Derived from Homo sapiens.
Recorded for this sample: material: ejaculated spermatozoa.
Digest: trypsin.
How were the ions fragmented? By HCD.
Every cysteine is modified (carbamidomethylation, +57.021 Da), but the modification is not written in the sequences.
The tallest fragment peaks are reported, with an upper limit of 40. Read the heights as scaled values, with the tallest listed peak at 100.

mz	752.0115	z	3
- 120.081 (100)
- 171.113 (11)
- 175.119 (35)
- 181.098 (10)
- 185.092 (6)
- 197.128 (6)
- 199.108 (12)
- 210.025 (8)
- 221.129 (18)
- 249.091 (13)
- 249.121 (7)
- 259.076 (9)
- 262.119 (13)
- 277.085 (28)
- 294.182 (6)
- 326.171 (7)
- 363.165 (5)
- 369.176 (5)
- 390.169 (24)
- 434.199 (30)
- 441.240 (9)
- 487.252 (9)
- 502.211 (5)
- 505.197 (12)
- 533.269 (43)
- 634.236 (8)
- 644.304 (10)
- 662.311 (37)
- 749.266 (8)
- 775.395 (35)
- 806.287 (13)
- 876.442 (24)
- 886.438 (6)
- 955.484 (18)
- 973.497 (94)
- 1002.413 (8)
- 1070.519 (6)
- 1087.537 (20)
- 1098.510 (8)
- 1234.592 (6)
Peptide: M[Oxidation]ELDEDGLTFNPTLEVGSDR
Match probability: 0.99
PTMs: oxidation on M1 | Formula: C94H148N24O38S | Monoisotopic mass: 2253.0107 Da | Precursor error: +0.9 ppm | Matched intensity: 88% | Cleavages seen: 14 of 19 | Protein match: Dynein axonemal heavy chain 17 (DNAH17, Q9UFH2) | Species: Homo sapiens | Measured neutral mass: 2253.013 Da | Residues the ladder does not order: M1-E2, L8-F10, G17-D19
Fragment annotation: 120.081 = imm(F), 973.497 = y_9, 533.269 = y_5, 662.311 = y_6, 775.395 = y_7, 175.119 = y_1, 434.199 = y_4, 277.085 = b_2, 876.442 = y_8, 390.169 = b_3, 1087.537 = y_10, 955.484 = y_9-H2O, 249.091 = a_2, 262.119 = int FN, 806.287 = b_7, 199.108 = int PT, 505.197 = b_4, 171.113 = int GL, 181.098 = int PT-H2O, 644.304 = y_6-H2O, 259.076 = b_2-H2O, 487.252 = y_9²⁺, 1002.413 = b_9-H2O, 749.266 = b_6, 634.236 = b_5, 326.171 = b_3-CH4SO, 1070.519 = y_10-NH3, 363.165 = int TFN